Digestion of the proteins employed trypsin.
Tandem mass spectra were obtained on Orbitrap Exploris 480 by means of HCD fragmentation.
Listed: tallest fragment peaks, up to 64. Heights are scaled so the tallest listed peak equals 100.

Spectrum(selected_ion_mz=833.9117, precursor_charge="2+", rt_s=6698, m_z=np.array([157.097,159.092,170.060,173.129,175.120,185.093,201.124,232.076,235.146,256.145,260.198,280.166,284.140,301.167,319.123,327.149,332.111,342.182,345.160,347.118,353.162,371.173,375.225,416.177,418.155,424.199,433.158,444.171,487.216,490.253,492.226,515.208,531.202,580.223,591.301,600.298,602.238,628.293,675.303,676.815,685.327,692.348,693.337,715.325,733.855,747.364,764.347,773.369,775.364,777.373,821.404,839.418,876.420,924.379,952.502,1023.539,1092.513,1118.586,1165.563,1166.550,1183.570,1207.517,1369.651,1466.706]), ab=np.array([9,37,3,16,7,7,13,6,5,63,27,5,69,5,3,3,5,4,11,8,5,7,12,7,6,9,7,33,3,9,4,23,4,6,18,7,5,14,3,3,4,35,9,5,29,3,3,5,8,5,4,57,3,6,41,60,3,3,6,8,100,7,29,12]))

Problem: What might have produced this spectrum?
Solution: ISPWC[Carbamidomethyl]ALFTTDDLK
Match confidence: 99%
Could also be: n/a

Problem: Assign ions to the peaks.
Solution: [(157.10, "internal SP-28"), (159.09, "imm(W)"), (173.13, "a2"), (185.09, "internal SP"), (201.12, "b2"), (232.08, "internal C[Carbamidomethyl]A"), (256.15, "internal PW-28"), (260.20, "y2"), (280.17, "b3-18"), (284.14, "internal PW"), (319.12, "internal WC[Carbamidomethyl]-28"), (332.11, "internal TDD"), (345.16, "internal C[Carbamidomethyl]AL"), (347.12, "internal WC[Carbamidomethyl]"), (353.16, "internal SPW-18"), (371.17, "internal SPW"), (375.23, "y3"), (418.16, "internal WC[Carbamidomethyl]A"), (433.16, "internal TTDD"), (444.17, "internal PWC[Carbamidomethyl]"), (490.25, "y4"), (492.23, "internal C[Carbamidomethyl]ALF"), (515.21, "internal PWC[Carbamidomethyl]A"), (531.20, "internal SPWC[Carbamidomethyl]"), (591.30, "y5"), (628.29, "internal PWC[Carbamidomethyl]AL"), (676.82, "y11-17^2+"), (685.33, "y11^2+"), (692.35, "y6"), (715.33, "b6"), (733.86, "y12^2+"), (775.36, "internal PWC[Carbamidomethyl]ALF"), (777.37, "y13^2+"), (821.40, "y7-18"), (839.42, "y7"), (952.50, "y8"), (1023.54, "y9"), (1165.56, "y10-18"), (1166.55, "y10-17"), (1183.57, "y10"), (1369.65, "y11"), (1466.71, "y12")]

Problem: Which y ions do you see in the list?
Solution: y2, y3, y4, y5, y6, y7, y8, y9, y10, y11, y12 and y13.

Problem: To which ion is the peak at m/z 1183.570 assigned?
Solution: m/z 1183.570 corresponds to y10, i.e. the last 10 residues (CALFTTDDLK), charge 1+.